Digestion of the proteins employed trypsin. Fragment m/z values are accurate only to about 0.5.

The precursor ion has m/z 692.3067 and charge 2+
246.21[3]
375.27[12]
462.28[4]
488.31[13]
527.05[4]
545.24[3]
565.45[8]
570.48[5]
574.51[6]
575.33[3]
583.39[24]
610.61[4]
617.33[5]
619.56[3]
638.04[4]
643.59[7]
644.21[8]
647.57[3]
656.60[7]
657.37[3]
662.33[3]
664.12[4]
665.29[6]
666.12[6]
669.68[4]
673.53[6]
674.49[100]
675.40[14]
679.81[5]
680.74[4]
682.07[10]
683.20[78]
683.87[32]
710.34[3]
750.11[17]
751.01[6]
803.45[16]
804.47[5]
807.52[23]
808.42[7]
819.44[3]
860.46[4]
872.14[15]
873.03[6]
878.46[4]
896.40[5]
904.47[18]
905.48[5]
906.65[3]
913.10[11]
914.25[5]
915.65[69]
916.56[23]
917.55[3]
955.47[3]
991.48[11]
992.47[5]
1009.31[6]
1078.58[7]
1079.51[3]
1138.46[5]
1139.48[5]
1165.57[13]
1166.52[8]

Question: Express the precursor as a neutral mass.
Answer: 1382.599 Da, from (m/z − 1.00728) × 2.

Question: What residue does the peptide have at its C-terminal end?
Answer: Arginine (R).

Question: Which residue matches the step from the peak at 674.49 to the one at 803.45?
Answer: Peak-to-peak difference 128.96; matches glutamate (E), residue mass 129.04.

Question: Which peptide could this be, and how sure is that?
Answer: SMSSSTEGELEAR (99%)

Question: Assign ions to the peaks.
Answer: 246.21 y2+; 375.27 y3+; 462.28 b5-H2O+; 488.31 y4+; 583.39 y11++; 617.33 y5+; 674.49 y6+; 675.40 y6+ iso1; 683.20 parent-H2O++; 710.34 b7+; 803.45 y7+; 804.47 y7+ iso1; 878.46 b9-H2O+; 896.40 b9+; 904.47 y8+; 905.48 y8+ iso1; 991.48 y9+; 992.47 y9+ iso1; 1078.58 y10+; 1079.51 y10+ iso1; 1138.46 b11+; 1165.57 y11+; 1166.52 y11+ iso1

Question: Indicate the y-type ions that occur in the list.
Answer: y2, y3, y4, y5, y6, y7, y8, y9, y10 and y11.